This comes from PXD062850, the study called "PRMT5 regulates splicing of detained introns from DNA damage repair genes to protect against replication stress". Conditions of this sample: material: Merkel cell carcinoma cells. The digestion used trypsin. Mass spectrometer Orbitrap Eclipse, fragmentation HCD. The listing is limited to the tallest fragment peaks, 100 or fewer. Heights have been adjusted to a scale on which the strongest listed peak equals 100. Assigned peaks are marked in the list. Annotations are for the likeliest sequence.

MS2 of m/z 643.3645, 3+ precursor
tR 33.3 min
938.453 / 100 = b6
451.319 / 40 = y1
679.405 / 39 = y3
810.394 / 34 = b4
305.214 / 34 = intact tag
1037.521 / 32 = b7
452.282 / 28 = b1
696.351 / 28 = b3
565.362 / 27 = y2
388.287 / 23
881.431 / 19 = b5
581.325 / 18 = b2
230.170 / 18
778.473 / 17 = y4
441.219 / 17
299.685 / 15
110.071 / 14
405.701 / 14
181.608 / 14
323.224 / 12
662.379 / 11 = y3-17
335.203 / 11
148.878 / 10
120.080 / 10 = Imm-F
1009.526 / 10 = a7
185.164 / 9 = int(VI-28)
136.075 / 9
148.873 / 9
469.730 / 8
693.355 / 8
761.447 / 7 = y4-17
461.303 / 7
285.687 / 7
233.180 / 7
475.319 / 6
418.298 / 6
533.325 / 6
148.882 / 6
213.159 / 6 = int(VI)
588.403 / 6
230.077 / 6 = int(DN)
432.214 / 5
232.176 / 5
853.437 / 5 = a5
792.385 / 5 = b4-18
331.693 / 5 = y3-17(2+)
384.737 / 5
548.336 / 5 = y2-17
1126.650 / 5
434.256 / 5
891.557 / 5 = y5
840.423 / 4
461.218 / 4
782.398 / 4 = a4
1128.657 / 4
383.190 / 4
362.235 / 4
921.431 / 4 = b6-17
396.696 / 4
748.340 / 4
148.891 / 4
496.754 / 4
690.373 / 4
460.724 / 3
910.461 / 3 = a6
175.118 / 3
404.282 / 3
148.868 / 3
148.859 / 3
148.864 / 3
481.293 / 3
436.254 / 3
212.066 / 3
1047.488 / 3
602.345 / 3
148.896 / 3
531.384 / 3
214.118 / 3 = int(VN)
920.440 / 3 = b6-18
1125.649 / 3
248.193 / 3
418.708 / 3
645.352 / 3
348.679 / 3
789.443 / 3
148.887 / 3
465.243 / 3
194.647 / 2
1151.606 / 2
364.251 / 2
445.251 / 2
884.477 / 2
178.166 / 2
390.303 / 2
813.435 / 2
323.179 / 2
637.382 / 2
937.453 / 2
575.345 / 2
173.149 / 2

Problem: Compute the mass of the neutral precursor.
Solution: From (m/z − 1.00728) × 3 we get 1927.072 Da.

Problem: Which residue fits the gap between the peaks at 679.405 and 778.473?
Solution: The step is 99.068; valine (V) has residue mass 99.068 and matches it.

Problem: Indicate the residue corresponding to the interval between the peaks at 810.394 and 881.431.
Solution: It works out to 71.037, which fits alanine (A) (residue mass 71.037).

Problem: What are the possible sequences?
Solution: {"(+304.21)-FEDNAGVIVNNK(+304.21)": "secure"}

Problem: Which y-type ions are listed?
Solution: y1, y2, y3, y4 and y5.